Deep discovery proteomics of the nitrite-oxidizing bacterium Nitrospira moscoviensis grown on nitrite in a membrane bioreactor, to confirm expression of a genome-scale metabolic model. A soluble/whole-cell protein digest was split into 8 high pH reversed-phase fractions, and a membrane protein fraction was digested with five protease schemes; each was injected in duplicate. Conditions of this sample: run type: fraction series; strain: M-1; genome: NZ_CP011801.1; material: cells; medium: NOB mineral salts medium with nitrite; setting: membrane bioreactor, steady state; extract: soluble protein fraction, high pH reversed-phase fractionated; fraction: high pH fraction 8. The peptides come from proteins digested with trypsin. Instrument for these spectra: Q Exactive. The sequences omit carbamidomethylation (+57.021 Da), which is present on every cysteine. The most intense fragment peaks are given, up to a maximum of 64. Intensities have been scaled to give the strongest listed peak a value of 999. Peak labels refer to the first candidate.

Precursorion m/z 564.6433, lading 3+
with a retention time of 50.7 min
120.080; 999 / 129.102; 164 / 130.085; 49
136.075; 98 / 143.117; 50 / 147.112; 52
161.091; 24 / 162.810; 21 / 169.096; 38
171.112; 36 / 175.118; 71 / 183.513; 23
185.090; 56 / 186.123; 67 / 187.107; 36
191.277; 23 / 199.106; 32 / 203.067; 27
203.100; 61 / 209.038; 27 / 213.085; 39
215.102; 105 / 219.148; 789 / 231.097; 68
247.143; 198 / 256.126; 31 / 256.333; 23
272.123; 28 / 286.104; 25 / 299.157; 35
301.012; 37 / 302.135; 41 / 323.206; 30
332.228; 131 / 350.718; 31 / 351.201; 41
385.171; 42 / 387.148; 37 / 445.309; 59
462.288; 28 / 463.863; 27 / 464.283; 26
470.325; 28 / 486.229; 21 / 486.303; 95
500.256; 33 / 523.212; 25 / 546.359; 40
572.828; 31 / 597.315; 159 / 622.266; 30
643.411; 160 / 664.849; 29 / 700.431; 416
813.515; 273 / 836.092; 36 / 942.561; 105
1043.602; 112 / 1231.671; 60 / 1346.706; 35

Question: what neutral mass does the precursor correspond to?
1690.908 Da, the result of (m/z minus 1.00728) times 3.

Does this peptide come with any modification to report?
No, there is none to report.

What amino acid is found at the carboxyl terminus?
That is lysine (K).

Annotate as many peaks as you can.
Imm-F = 120.08, y1-H2O = 129.10, y1-NH3 = 130.09, IG-CO internal = 143.12, y1 = 147.11, IG internal = 171.11, TT-H2O internal = 185.09, GK internal = 186.12, VD-CO internal = 187.11, PT internal = 199.11, DS internal = 203.07, TT internal = 203.10, TE-H2O internal = 213.09, VD internal = 215.10, a2 = 219.15, TE internal = 231.10, b2 = 247.14, GPT internal = 256.13, VDS internal = 302.14, y3 = 332.23, y7++ = 350.72, y4 = 445.31, y5 = 546.36, y11++ = 572.83, y6 = 643.41, y13-H2O++ = 664.85, y7 = 700.43, y8 = 813.52, y9 = 942.56, y10 = 1043.60, y12 = 1231.67, y13 = 1346.71

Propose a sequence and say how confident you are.
FVVDSTTEIGPTIGKK (high)